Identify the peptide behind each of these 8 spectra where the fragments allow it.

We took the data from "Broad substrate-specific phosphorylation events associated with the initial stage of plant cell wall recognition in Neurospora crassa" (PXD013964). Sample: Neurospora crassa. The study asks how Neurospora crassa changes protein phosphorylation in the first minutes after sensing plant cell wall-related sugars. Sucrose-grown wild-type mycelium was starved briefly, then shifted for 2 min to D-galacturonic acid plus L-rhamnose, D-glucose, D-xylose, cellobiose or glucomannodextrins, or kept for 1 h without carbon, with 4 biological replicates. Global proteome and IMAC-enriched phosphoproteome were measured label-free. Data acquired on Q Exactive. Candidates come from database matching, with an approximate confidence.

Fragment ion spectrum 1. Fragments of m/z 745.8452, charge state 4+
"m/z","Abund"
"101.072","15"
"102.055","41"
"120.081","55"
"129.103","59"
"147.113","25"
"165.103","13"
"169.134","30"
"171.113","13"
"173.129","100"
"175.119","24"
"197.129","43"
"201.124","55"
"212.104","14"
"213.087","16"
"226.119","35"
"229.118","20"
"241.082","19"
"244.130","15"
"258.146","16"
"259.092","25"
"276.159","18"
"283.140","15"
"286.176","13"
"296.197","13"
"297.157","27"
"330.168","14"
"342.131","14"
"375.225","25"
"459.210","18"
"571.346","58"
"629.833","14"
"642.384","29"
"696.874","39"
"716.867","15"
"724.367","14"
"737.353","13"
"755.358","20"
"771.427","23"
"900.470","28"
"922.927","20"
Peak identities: no ion series assigned
Interpretation: no peptide assigned

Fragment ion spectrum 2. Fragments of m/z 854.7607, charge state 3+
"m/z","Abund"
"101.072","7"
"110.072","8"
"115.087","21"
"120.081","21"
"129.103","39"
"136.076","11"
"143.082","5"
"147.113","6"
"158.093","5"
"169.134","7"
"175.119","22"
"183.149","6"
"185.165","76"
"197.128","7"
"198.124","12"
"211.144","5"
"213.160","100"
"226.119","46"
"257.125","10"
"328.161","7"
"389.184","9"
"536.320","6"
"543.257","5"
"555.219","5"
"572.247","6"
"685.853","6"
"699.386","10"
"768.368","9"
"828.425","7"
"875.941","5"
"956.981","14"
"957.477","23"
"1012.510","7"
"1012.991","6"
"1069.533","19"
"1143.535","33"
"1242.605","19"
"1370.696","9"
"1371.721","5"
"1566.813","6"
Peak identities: no ion series assigned
Interpretation: unknown

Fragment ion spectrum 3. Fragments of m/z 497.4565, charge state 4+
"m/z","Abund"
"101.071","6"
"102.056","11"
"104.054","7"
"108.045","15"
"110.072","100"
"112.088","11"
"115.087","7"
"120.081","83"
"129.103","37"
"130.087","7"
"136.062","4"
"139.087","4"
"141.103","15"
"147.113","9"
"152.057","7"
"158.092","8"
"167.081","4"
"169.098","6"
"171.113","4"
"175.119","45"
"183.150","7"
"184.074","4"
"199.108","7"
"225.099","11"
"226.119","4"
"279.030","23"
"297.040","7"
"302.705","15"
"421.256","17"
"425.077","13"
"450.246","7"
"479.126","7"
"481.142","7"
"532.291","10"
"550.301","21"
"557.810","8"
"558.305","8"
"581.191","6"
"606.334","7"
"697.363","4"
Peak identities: no ion series assigned
Interpretation: unassigned

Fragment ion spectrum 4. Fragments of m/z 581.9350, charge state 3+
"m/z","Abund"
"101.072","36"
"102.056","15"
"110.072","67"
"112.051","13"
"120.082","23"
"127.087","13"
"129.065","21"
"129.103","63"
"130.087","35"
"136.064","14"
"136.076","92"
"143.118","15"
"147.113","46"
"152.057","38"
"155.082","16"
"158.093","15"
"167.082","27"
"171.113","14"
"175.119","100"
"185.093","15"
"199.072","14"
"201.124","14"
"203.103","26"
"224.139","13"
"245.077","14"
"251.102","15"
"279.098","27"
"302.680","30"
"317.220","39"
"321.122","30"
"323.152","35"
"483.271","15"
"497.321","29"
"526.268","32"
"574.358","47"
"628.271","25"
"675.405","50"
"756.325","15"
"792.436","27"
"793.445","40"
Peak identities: no ion series assigned
Interpretation: none found

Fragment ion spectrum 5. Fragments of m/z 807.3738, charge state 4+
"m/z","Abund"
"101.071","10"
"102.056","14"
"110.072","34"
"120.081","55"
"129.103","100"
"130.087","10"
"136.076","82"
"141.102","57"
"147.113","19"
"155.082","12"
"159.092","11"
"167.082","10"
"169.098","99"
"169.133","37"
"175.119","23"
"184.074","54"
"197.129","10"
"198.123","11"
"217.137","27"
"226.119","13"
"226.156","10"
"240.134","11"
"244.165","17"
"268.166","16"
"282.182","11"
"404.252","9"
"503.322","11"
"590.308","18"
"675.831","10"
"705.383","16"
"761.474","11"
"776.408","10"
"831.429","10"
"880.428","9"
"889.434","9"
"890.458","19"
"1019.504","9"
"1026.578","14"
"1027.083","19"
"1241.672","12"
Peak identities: no ion series assigned
Interpretation: no peptide assigned

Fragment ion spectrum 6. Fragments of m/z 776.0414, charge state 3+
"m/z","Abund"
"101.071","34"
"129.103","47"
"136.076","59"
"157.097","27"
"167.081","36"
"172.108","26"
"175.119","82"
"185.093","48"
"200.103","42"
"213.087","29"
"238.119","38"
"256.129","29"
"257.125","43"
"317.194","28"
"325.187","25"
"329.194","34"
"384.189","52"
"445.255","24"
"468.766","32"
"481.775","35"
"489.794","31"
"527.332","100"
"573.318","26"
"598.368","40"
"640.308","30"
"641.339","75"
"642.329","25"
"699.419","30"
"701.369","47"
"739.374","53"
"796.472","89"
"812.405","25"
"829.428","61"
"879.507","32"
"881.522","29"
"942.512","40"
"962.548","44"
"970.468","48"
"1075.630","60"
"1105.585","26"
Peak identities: no ion series assigned
Interpretation: no confident match

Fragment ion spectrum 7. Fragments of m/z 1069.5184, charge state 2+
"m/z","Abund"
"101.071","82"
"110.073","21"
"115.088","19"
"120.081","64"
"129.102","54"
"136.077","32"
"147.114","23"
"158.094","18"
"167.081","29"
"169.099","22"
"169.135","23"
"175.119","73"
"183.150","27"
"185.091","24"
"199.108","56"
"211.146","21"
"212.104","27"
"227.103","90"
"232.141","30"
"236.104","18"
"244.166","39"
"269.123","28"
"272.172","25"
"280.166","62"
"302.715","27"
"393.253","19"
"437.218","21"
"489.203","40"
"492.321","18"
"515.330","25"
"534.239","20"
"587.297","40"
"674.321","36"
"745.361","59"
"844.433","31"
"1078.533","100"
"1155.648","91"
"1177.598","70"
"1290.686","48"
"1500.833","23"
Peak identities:
  175.12 y(1) +R
  232.14 y(2) +G
  674.32 y(7)
  745.36 y(8) +A
  844.43 y(9) +V
  1078.53 y(11) +SF
  1177.60 y(12) +V
  1290.69 y(13) +L
  1500.83 y(15) +PL
  158.09 y(1)-NH3
  269.12 b(3)-H2O
  101.07 imm Q
  120.08 imm F
Interpretation: ASQPSS[Phospho]PLLVSFVAGQGAEGR [possible]; or AS[Phospho]QPSSPLLVSFVAGQGAEGR [unlikely]; or ASQPS[Phospho]SPLLVSFVAGQGAEGR [unlikely]

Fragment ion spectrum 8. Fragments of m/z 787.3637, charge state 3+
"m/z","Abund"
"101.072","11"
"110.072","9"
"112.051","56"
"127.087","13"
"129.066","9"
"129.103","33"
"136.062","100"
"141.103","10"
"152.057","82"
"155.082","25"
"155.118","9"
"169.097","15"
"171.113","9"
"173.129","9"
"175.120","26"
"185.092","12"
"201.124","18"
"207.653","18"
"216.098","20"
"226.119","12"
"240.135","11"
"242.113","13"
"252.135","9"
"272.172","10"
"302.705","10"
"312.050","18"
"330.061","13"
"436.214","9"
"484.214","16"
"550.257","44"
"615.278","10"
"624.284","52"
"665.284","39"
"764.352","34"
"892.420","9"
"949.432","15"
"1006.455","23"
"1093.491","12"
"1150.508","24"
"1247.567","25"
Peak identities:
  175.12 y(1) +R
  436.21 y(4) +SSS
  550.26 y(5) +N
  665.28 y(6) +D
  764.35 y(7) +V
  892.42 y(8) +Q
  949.43 y(9) +G
  1006.46 y(10) +G
  1093.49 y(11) +S
  1150.51 y(12) +G
  1247.57 y(13) +P
  624.28 y(13)(2+)
  216.10 b(2) +TN
  615.28 y(13)-H2O(2+)
  242.11 PGS internal
  484.21 PGSGGQ internal
  101.07 imm Q
Interpretation: TNSSKLS[Phospho]LTTPGSGGQVDNSSSR [unlikely]; or TNS[Phospho]SKLSLTTPGSGGQVDNSSSR [unlikely]; or TNSS[Phospho]KLSLTTPGSGGQVDNSSSR [unlikely]; or TNSSKLSLTT[Phospho]PGSGGQVDNSSSR [unlikely]